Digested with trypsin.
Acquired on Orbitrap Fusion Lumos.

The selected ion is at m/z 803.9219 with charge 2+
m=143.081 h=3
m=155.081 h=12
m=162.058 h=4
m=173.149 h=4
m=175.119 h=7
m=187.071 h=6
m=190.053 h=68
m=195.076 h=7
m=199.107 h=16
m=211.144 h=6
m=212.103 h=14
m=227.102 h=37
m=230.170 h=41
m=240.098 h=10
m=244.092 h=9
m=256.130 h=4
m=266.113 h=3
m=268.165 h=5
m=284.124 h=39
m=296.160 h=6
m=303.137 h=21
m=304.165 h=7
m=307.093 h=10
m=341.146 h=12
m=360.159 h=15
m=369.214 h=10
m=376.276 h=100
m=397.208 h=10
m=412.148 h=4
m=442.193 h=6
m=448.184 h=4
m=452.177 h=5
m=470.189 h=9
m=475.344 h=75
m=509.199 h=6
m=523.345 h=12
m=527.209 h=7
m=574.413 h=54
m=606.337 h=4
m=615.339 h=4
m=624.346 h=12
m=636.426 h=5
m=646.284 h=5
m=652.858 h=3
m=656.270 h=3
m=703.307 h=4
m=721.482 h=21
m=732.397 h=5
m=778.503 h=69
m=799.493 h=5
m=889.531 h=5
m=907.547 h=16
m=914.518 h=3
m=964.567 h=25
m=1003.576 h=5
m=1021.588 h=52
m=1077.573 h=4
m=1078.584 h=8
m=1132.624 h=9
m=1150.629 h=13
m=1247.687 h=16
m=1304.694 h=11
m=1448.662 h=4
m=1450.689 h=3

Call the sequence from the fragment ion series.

The neutral mass calculated from the precursor m/z 803.9219 and charge 2+ is 1605.829 Da.

y series (read from the C-terminus; start 19.018, water plus a proton):
y1 376.276: +357.258 = K(+229.16)
y2 475.344: +99.068 = V
y3 574.413: +99.069 = V
y4 721.482: +147.069 = F
y5 778.503: +57.021 = G
y6 907.547: +129.044 = E
y7 964.567: +57.020 = G
y8 1021.588: +57.021 = G
y9 1150.629: +129.041 = E
y10 1247.687: +97.058 = P
y11 1304.694: +57.007 = G
Gap from the last y ion to MH+: 302.14 = a gap, left open

b ladder from the N-terminus, baseline proton = 1.007:
b1 190.053: +189.046 = M(+15.99) with the terminal +42.01
b2 303.137: +113.084 = L/I
b3 360.159: +57.022 = G

The matched peptide reads [+42.0106]-M[+15.9949]LGPEGGEGFVVK[+229.1629] and has a calculated mass of 1605.828 Da. The ladders do not distinguish L from I.

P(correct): 0.99
Explained peaks:
y(1) 376.276
y(2) 475.344
y(3) 574.413
y(4) 721.482
y(5) 778.503
y(6) 907.547
y(7) 964.567
y(8) 1021.588
y(9) 1150.629
y(10) 1247.687
y(10) 2+ 624.346
y(11) 1304.694
y(11) 2+ 652.858
b(1) 190.053
b(2) 303.137
b(3) 360.159
y(6)-H2O 889.531
y(8)-H2O 1003.576
y(9)-H2O 1132.624
y(10)-H2O 2+ 615.339
b(3)-CH4SO 296.160
a(1) 162.058
internal GP 155.081
internal EG 187.071
internal PE-CO 199.107
internal PE 227.102
internal EGG 244.092
internal GPE-H2O 266.113
internal LGP 268.165
internal GPE 284.124
internal GFV 304.165
internal GPEG 341.146
internal LGPE 397.208
internal PEGGE 470.189
internal PEGGEG 527.209
whole tag 230.170